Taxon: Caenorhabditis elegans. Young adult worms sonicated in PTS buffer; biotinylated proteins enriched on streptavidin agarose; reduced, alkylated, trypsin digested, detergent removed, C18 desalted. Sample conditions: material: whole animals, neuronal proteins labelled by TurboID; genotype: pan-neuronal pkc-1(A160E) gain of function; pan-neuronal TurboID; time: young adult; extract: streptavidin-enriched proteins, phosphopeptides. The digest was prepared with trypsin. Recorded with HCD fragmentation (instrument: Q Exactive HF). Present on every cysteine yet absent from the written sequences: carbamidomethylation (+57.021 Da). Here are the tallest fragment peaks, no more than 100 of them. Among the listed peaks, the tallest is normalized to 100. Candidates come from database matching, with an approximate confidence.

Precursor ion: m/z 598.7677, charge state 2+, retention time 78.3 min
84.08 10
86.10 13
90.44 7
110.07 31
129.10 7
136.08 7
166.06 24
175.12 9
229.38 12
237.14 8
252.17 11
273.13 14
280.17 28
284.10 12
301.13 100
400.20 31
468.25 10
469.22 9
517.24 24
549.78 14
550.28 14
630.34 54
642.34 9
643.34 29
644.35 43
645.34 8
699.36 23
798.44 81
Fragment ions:
175.12,y1
630.34,y5
517.24,y8++
301.13,b2
400.20,b3
284.10,b4++
699.36,y6-H3PO4
798.44,y7-H3PO4
468.25,y8-H3PO4++
469.22,b4-H3PO4
273.13,a2
549.78,parent-H3PO4++
237.14,internal HV
86.10,imm. L/I
110.07,imm. H
136.08,imm. Y
550.28,parent-H3PO4++ 13C
Proposed peptide: YHVS[+79.9663]PLMNR
Match probability: 99%
Modified residues: phosphorylation on S4
Molecular formula: C49H78N15O16PS
Theoretical neutral mass: 1195.5209 Da
Backbone bonds with an ion: 5 of 8
Organism: Caenorhabditis elegans